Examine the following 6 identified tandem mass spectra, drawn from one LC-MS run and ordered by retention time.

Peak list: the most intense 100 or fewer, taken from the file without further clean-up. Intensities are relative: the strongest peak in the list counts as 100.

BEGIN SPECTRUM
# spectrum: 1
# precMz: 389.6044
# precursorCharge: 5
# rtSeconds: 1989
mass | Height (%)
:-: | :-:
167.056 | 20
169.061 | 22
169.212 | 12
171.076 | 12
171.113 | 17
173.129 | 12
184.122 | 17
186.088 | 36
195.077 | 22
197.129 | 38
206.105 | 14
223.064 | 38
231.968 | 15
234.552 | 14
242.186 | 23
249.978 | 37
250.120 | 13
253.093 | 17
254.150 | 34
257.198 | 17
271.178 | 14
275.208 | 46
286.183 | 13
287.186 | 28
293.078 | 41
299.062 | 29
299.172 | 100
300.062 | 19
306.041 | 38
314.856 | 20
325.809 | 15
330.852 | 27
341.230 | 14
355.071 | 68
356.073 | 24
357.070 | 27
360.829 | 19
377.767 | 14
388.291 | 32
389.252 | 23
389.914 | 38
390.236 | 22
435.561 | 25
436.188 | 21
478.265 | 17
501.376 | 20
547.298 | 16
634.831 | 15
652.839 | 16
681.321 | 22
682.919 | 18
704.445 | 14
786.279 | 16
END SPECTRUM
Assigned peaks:
171.11  b2
257.20  y2-H2O
271.18  a3
275.21  y2
299.17  b3
435.56  y11 3+
478.27  y8 2+
501.38  y4
652.84  y11 2+
Suggested sequence: IGQINNPDHHDDSLIKK (confidence 90%)
Order not shown by the fragments: I1-G2, I4-N6, P7-H9, H10-S13

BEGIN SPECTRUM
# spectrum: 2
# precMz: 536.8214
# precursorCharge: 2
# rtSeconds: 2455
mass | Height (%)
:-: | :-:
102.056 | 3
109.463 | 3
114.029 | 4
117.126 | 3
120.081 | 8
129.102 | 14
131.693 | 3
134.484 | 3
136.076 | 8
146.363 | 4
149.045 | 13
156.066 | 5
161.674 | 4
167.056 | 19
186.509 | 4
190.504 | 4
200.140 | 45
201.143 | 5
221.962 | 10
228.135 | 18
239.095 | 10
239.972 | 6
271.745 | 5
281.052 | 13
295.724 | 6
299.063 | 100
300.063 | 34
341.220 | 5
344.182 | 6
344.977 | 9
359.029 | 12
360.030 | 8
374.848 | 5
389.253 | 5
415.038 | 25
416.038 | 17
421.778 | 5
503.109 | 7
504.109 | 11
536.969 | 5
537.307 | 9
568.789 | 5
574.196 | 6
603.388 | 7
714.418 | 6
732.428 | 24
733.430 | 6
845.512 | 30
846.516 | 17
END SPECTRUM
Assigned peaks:
102.06  imm(E)
129.10  y1-H2O
200.14  a2
201.14  a2 iso1
228.14  b2
341.22  b3
344.18  internal IET
389.25  y3
603.39  y5
714.42  y6-H2O
732.43  y6
733.43  y6 iso1
845.51  y7
846.52  y7 iso1
Suggested sequence: NLIETLNKK (confidence 98%)
Order not shown by the fragments: N1-L2, T5-L6, N7-K9

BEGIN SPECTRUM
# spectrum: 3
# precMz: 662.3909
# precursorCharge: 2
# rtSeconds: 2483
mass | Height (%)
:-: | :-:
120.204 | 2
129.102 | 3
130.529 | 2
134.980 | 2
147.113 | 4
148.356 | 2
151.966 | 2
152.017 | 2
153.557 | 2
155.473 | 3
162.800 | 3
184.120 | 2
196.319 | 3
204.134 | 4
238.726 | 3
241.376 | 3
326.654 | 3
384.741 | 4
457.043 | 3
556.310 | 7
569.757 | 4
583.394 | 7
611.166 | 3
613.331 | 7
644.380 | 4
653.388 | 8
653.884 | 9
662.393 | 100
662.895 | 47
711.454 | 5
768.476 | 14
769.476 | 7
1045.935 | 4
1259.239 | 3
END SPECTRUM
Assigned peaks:
129.10  y1-H2O
147.11  y1
204.13  y2
384.74  b7 2+
556.31  y6
583.39  b5
613.33  y7
653.39  prec-H2O 2+
653.88  prec-NH3 2+
662.39  prec 2+
662.90  prec 2+ iso1
711.45  b6
768.48  b7
769.48  b7 iso1
Suggested sequence: RLTLVQGPPGTGK (confidence 90%)
Order not shown by the fragments: R1-V5, P8-T11

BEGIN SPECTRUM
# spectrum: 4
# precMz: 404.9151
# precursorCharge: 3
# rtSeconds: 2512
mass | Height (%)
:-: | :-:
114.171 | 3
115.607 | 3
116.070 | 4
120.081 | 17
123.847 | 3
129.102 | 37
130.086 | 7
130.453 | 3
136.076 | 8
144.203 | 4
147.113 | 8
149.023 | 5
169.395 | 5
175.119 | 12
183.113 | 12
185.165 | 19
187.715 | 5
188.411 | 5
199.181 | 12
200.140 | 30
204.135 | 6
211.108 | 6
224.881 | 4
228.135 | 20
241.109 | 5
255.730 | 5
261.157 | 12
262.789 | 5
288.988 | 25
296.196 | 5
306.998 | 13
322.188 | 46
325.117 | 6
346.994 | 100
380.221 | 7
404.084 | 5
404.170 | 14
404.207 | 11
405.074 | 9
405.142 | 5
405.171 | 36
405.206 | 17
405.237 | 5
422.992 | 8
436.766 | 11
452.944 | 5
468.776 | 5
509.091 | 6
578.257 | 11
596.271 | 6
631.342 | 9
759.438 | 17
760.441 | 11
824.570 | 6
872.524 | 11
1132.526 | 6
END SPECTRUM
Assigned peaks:
129.10  y1-H2O
130.09  y1-NH3
147.11  y1
200.14  a2
211.11  b2-NH3
228.14  b2
261.16  y2
380.22  y6 2+
436.77  y7 2+
631.34  y5
759.44  y6
760.44  y6 iso1
872.52  y7
Suggested sequence: INIIKEQLNK (confidence 99%)
Order not shown by the fragments: I1-N2, E6-L8

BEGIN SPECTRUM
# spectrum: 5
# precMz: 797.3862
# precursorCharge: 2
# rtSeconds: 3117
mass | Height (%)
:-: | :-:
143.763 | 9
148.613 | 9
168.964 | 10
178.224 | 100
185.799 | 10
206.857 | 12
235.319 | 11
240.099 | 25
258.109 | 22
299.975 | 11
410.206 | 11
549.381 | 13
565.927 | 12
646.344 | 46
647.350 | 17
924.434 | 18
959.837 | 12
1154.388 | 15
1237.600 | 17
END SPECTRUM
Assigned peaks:
240.10  b2-H2O
258.11  b2
410.21  b4-H2O
646.34  y6
647.35  y6 iso1
924.43  y8
1237.60  y11
Suggested sequence: EQVALEYDPSISDK (confidence 90%)
Order not shown by the fragments: E1-Q2, A4-E6, Y7-D8, P9-K14

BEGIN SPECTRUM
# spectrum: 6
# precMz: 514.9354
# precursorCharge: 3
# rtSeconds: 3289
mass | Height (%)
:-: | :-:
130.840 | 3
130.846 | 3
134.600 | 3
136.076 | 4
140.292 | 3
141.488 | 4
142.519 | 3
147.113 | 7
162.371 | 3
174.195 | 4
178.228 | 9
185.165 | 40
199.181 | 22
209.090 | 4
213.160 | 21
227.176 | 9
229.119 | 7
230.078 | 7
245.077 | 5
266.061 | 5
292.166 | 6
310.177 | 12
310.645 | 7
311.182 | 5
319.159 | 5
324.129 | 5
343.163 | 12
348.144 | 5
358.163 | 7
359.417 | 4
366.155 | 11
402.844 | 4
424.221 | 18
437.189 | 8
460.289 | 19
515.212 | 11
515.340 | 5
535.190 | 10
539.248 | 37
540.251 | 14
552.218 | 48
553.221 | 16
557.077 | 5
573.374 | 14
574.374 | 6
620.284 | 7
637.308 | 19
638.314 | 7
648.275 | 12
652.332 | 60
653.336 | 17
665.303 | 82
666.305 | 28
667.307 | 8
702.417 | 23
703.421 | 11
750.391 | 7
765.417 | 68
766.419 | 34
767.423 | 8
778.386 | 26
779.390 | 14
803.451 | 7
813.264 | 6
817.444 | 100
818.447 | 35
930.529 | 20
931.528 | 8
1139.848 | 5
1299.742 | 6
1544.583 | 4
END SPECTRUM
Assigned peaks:
136.08  imm(Y)
147.11  y1
199.18  internal LI-CO
227.18  internal LI
229.12  internal DL
230.08  internal DN
292.17  y2-H2O
310.18  y2
311.18  y2 iso1
324.13  internal HAD
343.16  internal LDN
348.14  b3-H2O
366.16  b3
424.22  y3
437.19  b4
535.19  b5-NH3
539.25  y4
540.25  y4 iso1
552.22  b5
553.22  b5 iso1
637.31  a6
638.31  a6 iso1
648.28  b6-NH3
652.33  y5
653.34  y5 iso1
665.30  b6
666.31  b6 iso1
667.31  b6 iso2
750.39  a7
765.42  y6
766.42  y6 iso1
767.42  y6 iso2
778.39  b7
779.39  b7 iso1
Suggested sequence: NNHADLILLDNYK (confidence 99%)
Order not shown by the fragments: N1-H3
Likely co-fragmented peptide: VLDELTLAR (2+, m/z 515.30): b2 213.16, y4 460.29, y5 573.37, y6 702.42, y7 817.44, y8 930.53

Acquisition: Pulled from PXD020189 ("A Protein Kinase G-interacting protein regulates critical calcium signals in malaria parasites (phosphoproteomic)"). Organism: Plasmodium berghei ANKA. The sample: strain: ANKA. Protease used: trypsin. MS/MS acquired on Orbitrap Fusion Lumos.